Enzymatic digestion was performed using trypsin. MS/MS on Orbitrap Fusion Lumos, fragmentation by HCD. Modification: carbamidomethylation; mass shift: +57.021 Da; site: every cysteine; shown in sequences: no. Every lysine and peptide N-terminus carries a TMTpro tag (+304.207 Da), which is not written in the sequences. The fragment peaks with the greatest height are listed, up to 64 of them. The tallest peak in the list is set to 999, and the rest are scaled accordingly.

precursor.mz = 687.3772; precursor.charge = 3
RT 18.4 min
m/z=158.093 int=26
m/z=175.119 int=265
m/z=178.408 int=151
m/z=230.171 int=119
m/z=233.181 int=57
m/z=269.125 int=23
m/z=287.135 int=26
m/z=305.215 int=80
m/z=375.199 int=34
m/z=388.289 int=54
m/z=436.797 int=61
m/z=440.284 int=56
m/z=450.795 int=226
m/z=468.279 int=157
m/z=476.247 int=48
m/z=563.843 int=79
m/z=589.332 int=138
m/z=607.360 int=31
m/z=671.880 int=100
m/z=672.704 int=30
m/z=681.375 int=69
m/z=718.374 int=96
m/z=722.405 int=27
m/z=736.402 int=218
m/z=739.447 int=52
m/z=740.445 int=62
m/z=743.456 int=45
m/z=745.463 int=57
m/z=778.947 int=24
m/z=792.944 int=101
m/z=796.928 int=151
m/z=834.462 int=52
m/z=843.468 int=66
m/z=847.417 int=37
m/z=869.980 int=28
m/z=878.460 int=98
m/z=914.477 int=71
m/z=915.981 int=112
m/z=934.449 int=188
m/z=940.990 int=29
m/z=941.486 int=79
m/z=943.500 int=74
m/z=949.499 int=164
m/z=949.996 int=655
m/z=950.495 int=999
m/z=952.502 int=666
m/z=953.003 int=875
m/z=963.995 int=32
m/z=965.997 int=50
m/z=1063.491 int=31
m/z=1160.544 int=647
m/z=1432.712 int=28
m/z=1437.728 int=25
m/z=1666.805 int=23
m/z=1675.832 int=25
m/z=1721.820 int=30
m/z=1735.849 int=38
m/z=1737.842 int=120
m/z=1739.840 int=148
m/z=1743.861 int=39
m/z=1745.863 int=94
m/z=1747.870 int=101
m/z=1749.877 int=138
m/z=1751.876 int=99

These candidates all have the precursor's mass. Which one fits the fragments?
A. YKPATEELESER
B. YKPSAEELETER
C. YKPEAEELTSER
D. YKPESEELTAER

It's D: YKPESEELTAER. Ion types: b and y; matched: 7 for A, 7 for B, 9 for C and 19 for D.

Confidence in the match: confident
Identified fragments: 175.119 y1, 375.199 y3, 476.247 y4, 589.332 y5, 718.374 y6, 847.417 y7, 934.449 y8, 1063.491 y9, 1160.544 y10, 796.928 y11^2, 468.279 b1, 450.795 b2^2, 563.843 b4^2, 607.360 b5^2, 671.880 b6^2, 736.402 b7^2, 792.944 b8^2, 843.468 b9^2, 943.500 b11^2, 158.093 y1-17, 287.135 y2-17, 834.462 b9-18^2, 869.980 b10-18^2, 440.284 a1, 681.375 precursor-18^3, 305.215 whole tag